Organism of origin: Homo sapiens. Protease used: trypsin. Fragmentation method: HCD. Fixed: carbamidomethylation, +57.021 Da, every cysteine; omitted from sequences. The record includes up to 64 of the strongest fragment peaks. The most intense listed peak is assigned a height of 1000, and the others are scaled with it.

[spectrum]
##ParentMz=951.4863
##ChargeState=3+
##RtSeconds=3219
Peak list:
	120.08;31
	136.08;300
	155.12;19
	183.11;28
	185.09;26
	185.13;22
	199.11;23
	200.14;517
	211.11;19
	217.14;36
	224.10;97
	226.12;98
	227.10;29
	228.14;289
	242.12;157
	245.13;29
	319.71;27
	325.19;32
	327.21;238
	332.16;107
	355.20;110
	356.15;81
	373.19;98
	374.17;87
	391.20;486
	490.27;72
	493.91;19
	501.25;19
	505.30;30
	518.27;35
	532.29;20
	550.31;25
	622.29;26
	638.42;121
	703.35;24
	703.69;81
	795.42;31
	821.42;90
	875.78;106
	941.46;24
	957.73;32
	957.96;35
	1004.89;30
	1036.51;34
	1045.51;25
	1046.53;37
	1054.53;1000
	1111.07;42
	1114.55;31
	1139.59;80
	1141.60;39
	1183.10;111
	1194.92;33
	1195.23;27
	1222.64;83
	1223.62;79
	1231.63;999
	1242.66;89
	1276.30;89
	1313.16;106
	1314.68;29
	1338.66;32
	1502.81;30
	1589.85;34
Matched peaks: 505.30 y5, 1242.66 y11, 1502.81 y13, 1589.85 y14, 795.42 y14²⁺, 1054.53 y18²⁺, 1111.07 y19²⁺, 1139.59 y20²⁺, 1183.10 y21²⁺, 1231.63 y22²⁺, 821.42 y22³⁺, 1313.16 y23²⁺, 875.78 y23³⁺, 228.14 b2, 391.20 b3, 1222.64 y22-H2O²⁺, 211.11 b2-NH3, 373.19 b3-H2O, 374.17 b3-NH3, 200.14 a2, 185.09 internal PS, 199.11 internal PE-CO, 224.10 internal PSG-H2O, 227.10 internal PE, 242.12 internal PSG, 355.20 internal PSGL, 356.15 internal PEE, 120.08 immonium F, 136.08 immonium Y
Potential peptides:
1. NLYPSGLPEEYSFLTTFRMTGSTLK - confident
PTMs: none
Theoretical neutral mass: 2851.4102 Da
Cleavages seen: 10 of 24
Source protein: Collagen alpha-1(IX) chain (COL9A1, P20849)
Location: 101-125
Observed mass: 2851.437 Da